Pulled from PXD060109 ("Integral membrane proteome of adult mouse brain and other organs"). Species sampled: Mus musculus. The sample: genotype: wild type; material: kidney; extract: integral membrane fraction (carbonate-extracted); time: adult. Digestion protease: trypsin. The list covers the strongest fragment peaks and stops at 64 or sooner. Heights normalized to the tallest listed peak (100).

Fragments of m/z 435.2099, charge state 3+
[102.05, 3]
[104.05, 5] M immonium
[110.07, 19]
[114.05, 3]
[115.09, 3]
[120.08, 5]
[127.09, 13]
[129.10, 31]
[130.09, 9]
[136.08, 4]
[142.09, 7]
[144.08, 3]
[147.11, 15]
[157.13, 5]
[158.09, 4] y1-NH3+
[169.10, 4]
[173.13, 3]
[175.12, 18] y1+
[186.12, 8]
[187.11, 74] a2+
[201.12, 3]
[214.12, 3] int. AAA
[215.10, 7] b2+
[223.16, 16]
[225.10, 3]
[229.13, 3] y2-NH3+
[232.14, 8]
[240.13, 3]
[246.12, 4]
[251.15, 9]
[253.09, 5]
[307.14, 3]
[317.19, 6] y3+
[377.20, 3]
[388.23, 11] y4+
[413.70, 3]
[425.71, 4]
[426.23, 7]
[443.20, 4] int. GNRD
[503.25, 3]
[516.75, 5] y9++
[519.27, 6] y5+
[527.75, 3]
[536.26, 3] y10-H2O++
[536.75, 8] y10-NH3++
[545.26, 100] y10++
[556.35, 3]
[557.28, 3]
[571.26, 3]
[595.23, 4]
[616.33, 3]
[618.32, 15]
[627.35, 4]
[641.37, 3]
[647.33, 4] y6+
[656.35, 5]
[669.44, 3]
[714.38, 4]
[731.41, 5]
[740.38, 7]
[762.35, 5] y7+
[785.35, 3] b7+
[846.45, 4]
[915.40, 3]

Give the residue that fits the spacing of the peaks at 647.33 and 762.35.
A difference of 115.02 is observed; it matches aspartate (D), residue mass 115.03.

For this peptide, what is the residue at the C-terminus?
The residue is arginine (R).

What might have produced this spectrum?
{"DVGNRDQMAAAR": "confident"}

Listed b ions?
b2 and b7.